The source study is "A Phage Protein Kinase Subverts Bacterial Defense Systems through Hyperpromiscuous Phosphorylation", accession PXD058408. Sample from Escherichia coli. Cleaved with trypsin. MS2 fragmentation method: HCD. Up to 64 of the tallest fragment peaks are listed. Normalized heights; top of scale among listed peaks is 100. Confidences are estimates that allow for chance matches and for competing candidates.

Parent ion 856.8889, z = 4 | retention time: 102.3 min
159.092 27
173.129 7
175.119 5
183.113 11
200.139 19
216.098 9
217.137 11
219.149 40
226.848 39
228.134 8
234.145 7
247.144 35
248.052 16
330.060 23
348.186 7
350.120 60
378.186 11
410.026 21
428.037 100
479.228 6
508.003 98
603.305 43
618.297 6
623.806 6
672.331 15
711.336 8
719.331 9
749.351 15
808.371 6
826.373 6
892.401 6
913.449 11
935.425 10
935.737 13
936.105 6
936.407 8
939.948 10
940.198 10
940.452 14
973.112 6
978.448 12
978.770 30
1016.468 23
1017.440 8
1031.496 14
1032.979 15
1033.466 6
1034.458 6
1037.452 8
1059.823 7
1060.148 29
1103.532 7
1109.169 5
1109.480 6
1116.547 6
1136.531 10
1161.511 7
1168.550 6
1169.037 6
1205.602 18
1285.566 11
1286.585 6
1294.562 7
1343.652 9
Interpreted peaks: 219.149: a2+ | 234.145: y2+ | 247.144: b2+ | 348.186: y3+ | 378.186: b3+ | 479.228: y4+ | 749.351: b6+ | 892.401: y23+++ | 913.449: y8+ | 935.425: y24+++ | 1033.466: y9-NH3+ | 1059.823: y27+++ | 1294.562: y11+
Ranked matches:
1) VFMIEEAQRPGEYMTAFEDEHGTYIMNSK at M+1 (confidence 0.75)
2) VFMIEEAQ(deam)RPGEYMTAFEDEHGTYIMNSK (confidence 0.10)
3) anything else (confidence 0.15)
Protein: tRNA hydroxylation protein P (trhP, P76403)
Position in protein: 239-267
Protein's organism: Escherichia coli
Measured neutral mass: 3423.526 Da (M+1 peak)